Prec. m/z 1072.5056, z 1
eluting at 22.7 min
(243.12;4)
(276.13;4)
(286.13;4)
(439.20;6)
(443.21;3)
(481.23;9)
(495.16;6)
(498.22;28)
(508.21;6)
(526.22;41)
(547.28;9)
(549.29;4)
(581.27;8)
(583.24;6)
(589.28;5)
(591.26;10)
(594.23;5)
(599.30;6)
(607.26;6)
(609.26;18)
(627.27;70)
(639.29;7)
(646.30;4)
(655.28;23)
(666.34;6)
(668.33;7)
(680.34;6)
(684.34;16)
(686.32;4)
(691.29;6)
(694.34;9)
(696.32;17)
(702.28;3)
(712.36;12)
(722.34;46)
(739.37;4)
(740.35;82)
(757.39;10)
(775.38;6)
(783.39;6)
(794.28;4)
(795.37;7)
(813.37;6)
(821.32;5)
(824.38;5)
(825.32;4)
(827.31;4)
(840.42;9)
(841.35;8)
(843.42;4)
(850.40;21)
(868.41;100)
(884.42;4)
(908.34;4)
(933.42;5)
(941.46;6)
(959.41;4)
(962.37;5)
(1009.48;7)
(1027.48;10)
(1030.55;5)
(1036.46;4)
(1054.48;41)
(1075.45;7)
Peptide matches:
- STAEHTLQW [0.99]
Formula: C47H69N13O16 | Calculated monoisotopic mass: 1071.4985 Da | Mass error: -0.2 ppm | Share of listed intensity explained: 65% | Bonds covered: 7 of 8 | Observed mass: 1071.498 Da | Stretches of unproven order: S1-T2
Assigned peaks:
547.28  y4
684.34  y5
813.37  y6
884.42  y7
526.22  b5
627.27  b6
740.35  b7
868.41  b8
666.34  y5-H2O
795.37  y6-H2O
508.21  b5-H2O
609.26  b6-H2O
722.34  b7-H2O
850.40  b8-H2O
498.22  a5
712.36  a7
840.42  a8
1054.48  prec-H2O
481.23  int(EHTL)

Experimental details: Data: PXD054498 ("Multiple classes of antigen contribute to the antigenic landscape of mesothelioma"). In terms of species, the sample is from Homo sapiens. Conditions of this sample: material: pleural effusion cells; clinical group: epithelioid malignant pleural mesothelioma; extract: HLA class I peptides (W6/32 immunoprecipitation). Protease treatment was omitted before the peptides were measured. MS instrument: Bruker Daltonics timsTOF series.